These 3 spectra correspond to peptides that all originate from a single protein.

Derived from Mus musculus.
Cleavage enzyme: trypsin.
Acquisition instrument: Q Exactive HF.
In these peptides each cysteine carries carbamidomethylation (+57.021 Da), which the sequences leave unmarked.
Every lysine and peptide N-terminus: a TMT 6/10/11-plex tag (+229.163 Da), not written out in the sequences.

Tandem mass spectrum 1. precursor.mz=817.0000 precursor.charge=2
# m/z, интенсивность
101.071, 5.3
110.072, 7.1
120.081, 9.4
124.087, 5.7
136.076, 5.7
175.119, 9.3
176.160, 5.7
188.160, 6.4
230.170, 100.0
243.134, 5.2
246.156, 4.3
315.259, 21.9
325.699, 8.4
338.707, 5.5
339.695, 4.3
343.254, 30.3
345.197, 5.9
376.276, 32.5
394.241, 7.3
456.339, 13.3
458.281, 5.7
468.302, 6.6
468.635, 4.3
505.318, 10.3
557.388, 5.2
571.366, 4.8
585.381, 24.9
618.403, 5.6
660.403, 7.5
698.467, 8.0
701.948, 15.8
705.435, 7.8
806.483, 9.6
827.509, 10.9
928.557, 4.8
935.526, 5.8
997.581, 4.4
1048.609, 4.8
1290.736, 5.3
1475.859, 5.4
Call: ILELETSLEK
Match probability: 99%
Other contenders: none in contention
Fragment ions: intact tag (230.170), internal LE (243.134), a1 (315.259), b1 (343.254), y1 (376.276), b2 (456.339), y2 (505.318), a3 (557.388), b3 (585.381), y3 (618.403), b4 (698.467), y4 (705.435), y5 (806.483), b5 (827.509), b6 (928.557), y6 (935.526), b7-H2O (997.581), y7 (1048.609), y9 (1290.736)

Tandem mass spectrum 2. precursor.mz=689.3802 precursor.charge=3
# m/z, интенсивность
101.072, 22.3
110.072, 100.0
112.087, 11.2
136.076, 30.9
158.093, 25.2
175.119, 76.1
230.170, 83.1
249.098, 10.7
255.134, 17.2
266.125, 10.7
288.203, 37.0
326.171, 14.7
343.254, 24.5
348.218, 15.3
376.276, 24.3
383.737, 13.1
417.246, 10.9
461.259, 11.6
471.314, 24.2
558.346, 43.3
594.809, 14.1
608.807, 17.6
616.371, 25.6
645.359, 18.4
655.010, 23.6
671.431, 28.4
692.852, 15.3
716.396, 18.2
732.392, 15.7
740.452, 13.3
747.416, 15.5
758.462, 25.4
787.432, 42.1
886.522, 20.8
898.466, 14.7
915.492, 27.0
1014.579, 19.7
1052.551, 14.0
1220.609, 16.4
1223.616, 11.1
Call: LQSLSQQHQAAVEELR
Match probability: 99%
Other contenders: none in contention
Fragment ions: Q immonium (101.072), H immonium (110.072), R-NH3 immonium (112.087), y1-NH3 (158.093), y1 (175.119), intact tag (230.170), internal QH (266.125), y2 (288.203), b1 (343.254), y3 (417.246), b2 (471.314), b3 (558.346), y5 (645.359), b4 (671.431), y6 (716.396), b5-H2O (740.452), b5 (758.462), y7 (787.432), b6 (886.522), y8-NH3 (898.466), y8 (915.492), b7 (1014.579), y9 (1052.551)

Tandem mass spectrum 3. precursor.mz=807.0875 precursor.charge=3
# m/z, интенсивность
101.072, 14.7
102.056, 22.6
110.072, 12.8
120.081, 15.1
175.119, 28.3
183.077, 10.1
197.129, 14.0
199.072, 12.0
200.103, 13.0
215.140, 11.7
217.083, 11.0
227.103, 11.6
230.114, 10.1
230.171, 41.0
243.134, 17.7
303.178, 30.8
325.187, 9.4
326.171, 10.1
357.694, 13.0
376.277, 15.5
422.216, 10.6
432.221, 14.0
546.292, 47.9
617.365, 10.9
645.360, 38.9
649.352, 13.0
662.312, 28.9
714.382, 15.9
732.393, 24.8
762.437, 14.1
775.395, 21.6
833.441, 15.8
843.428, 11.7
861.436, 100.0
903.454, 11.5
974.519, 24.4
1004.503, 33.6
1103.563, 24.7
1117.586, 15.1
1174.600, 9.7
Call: MGQVSELEAQLTQLTEEQR
Match probability: 99%
Other contenders: none in contention
Fragment ions: Q immonium (101.072), E immonium (102.056), y1 (175.119), internal LT-H2O (197.129), internal SE-H2O (199.072), internal AQ (200.103), internal LT (215.140), internal SE (217.083), internal TQ (230.114), intact tag (230.171), internal EL (243.134), y2 (303.178), y3 (432.221), b3 (546.292), a4 (617.365), b4 (645.360), y5 (662.312), b5-H2O (714.382), b5 (732.393), y6 (775.395), a6 (833.441), b6-H2O (843.428), b6 (861.436), y7 (903.454), b7 (974.519), y8 (1004.503), b8 (1103.563), y9 (1117.586), b9 (1174.600)

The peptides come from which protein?
Golgin subfamily A member 4 (Golga4, Q91VW5).